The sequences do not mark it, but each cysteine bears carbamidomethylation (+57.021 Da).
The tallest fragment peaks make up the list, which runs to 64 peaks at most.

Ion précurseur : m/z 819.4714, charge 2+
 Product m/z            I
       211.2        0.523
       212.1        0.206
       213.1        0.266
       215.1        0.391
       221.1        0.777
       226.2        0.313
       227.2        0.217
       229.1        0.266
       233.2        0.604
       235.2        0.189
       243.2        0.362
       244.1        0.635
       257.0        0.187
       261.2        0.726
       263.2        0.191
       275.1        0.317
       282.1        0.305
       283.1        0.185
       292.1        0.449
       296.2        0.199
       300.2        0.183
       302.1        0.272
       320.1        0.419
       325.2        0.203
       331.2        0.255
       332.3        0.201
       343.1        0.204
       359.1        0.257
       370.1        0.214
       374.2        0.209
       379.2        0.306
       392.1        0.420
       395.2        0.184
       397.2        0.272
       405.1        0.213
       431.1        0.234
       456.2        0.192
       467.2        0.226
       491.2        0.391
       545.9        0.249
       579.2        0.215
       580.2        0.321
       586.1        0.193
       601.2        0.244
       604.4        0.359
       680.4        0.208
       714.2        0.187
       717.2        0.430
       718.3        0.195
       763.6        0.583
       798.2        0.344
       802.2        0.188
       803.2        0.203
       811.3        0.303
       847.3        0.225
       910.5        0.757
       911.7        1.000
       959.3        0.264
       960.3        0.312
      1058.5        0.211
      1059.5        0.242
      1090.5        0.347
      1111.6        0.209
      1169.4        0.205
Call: IPLANAVIELCLSPK, probability 99%
Mods: only the fixed ones; Formula: C74H128N18O21S; Calculated monoisotopic mass: 1636.9222 Da; Bonds covered: 8 of 14; Protein: Replication-associated recombination protein A (rarA, O34528); Protein positions: 314-328; Organism: Bacillus subtilis; Neutral mass: 1636.928 Da
Fragment annotation: {"y2+": 244.1, "b2+": 211.2, "y6+": 717.2, "b5-H2O+": 491.2, "y5+": 604.4, "b6+": 580.2, "y2-H2O+": 226.2, "precursor-NH3++": 811.3, "y8+": 959.3, "y3+": 331.2, "y9+": 1058.5, "y10-H2O+": 1111.6, "a3+": 296.2, "y6+ isotope": 718.3, "b4+": 395.2}

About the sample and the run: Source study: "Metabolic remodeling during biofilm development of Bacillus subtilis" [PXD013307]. Species sampled: Bacillus subtilis subsp. subtilis NCIB 3610 = ATCC 6051 = DSM 10. Conditions of this sample: strain: NCIB 3610; material: pellicle biofilm cells; time: 28 h. Cleaved with trypsin. Fragmentation | HCD. Low-resolution MS/MS; allow 0.5 m/z on fragment masses.